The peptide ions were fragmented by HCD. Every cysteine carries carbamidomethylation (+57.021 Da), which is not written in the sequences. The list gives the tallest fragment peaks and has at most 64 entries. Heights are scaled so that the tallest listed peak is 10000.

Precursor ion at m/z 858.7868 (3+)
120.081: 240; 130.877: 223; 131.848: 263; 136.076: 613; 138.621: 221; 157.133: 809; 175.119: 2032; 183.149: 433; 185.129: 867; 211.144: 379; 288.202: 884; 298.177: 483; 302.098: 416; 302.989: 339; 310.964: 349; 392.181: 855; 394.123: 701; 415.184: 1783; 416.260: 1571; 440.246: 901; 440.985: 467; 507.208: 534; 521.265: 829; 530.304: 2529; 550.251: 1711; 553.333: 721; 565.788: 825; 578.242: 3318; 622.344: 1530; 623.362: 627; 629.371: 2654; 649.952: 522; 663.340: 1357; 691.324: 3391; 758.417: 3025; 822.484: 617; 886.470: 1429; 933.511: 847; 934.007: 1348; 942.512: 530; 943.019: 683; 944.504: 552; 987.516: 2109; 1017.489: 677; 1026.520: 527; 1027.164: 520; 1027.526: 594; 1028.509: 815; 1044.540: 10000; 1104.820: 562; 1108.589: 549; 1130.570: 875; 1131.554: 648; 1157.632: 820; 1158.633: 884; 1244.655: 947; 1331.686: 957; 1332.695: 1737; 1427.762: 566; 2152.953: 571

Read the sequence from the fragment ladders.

The precursor appears at m/z 858.7868 with charge 3+; its neutral mass is 2573.339 Da.

y ions: C-terminus first, starting mass water plus a proton (19.018):
y1 175.119: +156.101 = R
y2 288.202: +113.083 = L/I
y3 416.260: +128.058 = Q
y4 530.304: +114.044 = N
y5 629.371: +99.067 = V
y6 758.417: +129.046 = E
y7 886.470: +128.053 = Q
y8 987.516: +101.046 = T
y9 1044.540: +57.024 = G
y10 1157.632: +113.092 = L/I
y11 1244.655: +87.023 = S
y12 1331.686: +87.031 = S
From the end of the y ladder to the whole peptide (MH+): 1242.66 = a gap, left open

b ladder, read from the N-terminal end, beginning with a proton (1.007):
b2 185.129: +184.122 = perhaps A + L/I (order unknown)
b4 415.184: +230.055 = perhaps D + D
b5 578.242: +163.058 = Y
b6 691.324: +113.082 = L/I
b(n) 1130.570: +439.246 = a gap, left open

Joining the ladders at b 1130.570 and y 1331.686: 113.10 = L/I

What the steps support is [184.122][230.055]YL[439.246]LSSLGTQEVNQLR; they leave the rest open. Mass does not tell L from I, so L stands for either.

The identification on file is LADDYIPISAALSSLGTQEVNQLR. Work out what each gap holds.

184.122 = LA (calculated 184.121)
230.055 = DD (calculated 230.054)
439.246 = PISAA (calculated 439.243)
Total: 2573.334 Da calculated, 2573.339 Da from the precursor.

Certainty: high, 99%
Ions assigned:
| m/z | ion |
|---|---|
| 175.119 | y1 |
| 288.202 | y2 |
| 416.260 | y3 |
| 530.304 | y4 |
| 629.371 | y5 |
| 758.417 | y6 |
| 886.470 | y7 |
| 987.516 | y8 |
| 1044.540 | y9 |
| 1157.632 | y10 |
| 1244.655 | y11 |
| 1331.686 | y12 |
| 942.512 | y18^2 |
| 185.129 | b2 |
| 415.184 | b4 |
| 578.242 | b5 |
| 691.324 | b6 |
| 1130.570 | b11 |
| 1026.520 | y9-H2O |
| 933.511 | y18-H2O^2 |
| 157.133 | a2 |
| 550.251 | a5 |
| 183.149 | internal-IP-CO |
| 211.144 | internal-IP |
| 298.177 | internal-PIS |
| 302.098 | internal-ADD |
| 392.181 | internal-DYI |
| 394.123 | internal-DDY |
| 440.246 | internal-PISAA |
| 507.208 | internal-DDYI |
| 553.333 | internal-PISAAL |
| 136.076 | Imm-Y |
| 934.007 | y18-H2O^2 M+1 |
| 943.019 | y18^2 M+1 |
| 1027.526 | y9-H2O M+1 |
| 1158.633 | y10 M+1 |